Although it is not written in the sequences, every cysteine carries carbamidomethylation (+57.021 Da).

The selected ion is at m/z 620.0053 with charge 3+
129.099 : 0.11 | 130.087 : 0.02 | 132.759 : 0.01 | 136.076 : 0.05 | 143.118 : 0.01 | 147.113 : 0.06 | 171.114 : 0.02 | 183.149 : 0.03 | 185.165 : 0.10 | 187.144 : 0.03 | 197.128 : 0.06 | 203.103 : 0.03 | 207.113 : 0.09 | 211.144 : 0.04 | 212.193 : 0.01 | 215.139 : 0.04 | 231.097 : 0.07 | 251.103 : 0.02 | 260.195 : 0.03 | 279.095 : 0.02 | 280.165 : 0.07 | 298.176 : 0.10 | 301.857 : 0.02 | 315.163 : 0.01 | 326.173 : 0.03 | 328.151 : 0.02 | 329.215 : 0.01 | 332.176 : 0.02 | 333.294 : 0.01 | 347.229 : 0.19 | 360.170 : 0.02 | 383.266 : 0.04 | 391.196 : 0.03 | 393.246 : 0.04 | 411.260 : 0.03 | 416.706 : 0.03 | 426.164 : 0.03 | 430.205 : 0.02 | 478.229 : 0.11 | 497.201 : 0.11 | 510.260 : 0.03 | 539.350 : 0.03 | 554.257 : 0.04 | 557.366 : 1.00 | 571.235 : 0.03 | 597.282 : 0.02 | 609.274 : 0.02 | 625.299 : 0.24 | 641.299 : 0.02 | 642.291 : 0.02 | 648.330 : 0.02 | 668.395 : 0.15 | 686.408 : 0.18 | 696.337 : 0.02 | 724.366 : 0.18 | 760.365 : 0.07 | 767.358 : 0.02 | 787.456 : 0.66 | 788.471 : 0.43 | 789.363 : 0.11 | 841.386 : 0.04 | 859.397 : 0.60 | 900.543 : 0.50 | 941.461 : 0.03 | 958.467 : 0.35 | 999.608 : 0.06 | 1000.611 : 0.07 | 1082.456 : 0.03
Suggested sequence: SFKDYFAVITEPLSLK
Confidence: near certain
Chemical formula: C89H136N18O25
Mass error: +0.9 ppm
Measured neutral mass: 1856.994 Da
Matched peaks:
y1-NH3 130.087
immonium Y 136.076
int AV-CO 143.118
y1 147.113
int AV 171.114
int PL-CO 183.149
int IT-CO 187.144
int IT-H2O 197.128
int TE-CO 203.103
a2 207.113
int PL 211.144
int IT 215.139
int TE 231.097
int DY-CO 251.103
y2 260.195
int DY 279.095
int PLS-H2O 280.165
int PLS 298.176
int TEP 328.151
y3-H2O 329.215
y3 347.229
int FKD 391.196
int PLSL 411.260
int DYF 426.164
b7²⁺ 430.205
b4 478.229
int DYFA 497.201
y5-H2O 539.350
int FKDY 554.257
y5 557.366
y6-H2O 668.395
y6 686.408
y7 787.456
b7-H2O 841.386
b7 859.397
y8 900.543
b8 958.467
y9 999.608
y9 isotope 1000.611

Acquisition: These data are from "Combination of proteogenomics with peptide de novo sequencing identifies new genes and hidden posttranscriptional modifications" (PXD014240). Species: Sordaria macrospora. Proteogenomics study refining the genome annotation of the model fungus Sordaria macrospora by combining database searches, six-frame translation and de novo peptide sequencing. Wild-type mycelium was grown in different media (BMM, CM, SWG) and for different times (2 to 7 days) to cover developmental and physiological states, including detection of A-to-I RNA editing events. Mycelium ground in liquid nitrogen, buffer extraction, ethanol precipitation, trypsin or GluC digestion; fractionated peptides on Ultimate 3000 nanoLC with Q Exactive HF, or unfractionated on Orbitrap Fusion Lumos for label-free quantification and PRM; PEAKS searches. Experimental condition: strain: R19027 (wild type); genotype: wild type; genome: PRJNA391581; material: mycelium; time: 7 days; medium: BMM liquid medium; method: trypsin digestion, pH 8. The protease used was trypsin.